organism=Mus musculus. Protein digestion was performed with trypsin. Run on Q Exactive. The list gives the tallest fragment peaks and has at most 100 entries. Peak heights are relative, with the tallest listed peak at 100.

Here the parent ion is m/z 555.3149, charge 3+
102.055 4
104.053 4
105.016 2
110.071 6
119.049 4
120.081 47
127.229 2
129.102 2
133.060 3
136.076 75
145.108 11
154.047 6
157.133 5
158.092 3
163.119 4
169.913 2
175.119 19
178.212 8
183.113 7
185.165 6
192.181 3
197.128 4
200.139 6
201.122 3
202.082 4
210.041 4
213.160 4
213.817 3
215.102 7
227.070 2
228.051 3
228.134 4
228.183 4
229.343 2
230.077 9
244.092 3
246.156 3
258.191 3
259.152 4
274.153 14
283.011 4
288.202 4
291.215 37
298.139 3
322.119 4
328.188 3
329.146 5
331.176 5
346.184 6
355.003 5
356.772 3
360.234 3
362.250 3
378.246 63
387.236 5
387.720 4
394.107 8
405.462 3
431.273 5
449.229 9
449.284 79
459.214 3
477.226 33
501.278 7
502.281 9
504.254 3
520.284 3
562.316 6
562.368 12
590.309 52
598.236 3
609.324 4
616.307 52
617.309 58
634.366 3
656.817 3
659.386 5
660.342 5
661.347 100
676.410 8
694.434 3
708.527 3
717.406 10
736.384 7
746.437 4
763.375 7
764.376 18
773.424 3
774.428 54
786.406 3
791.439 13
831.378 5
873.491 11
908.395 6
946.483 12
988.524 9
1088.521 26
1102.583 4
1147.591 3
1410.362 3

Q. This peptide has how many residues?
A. The peptide is 13 residues long.

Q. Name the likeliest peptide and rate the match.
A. [+144.1021]-NSMIALVDNLASK[+144.1021]
Match probability: 0.99

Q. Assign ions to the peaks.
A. b5 (661.347) | y3 (449.284) | y2 (378.246) | b6 (774.428) | b4 (590.309) | y1 (291.215) | b3 (477.226) | y6 (791.439) | y4 (562.368) | cleaved tag (145.108) | b7 (873.491) | a3 (449.229) | DN internal (230.077) | b8 (988.524) | y5 (676.410) | VD internal (215.102) | a4 (562.316) | NL-28 internal (200.139) | LV-28 internal (185.165) | b2 (346.184) | VDN internal (329.146) | y3-18 (431.273) | y5-17 (659.386) | b1 (259.152) | immonium M (104.053) | a6 (746.437) | DN-28 internal (202.082) | NL internal (228.134) | LV internal (213.160) | LVD internal (328.188) | b3-18 (459.214) | y2-18 (360.234) | y6-18 (773.424)

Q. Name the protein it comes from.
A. Unconventional myosin-Id (Myo1d, Q5SYD0), residues 570 to 582.

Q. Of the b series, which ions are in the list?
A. b1, b2, b3, b4, b5, b6, b7 and b8.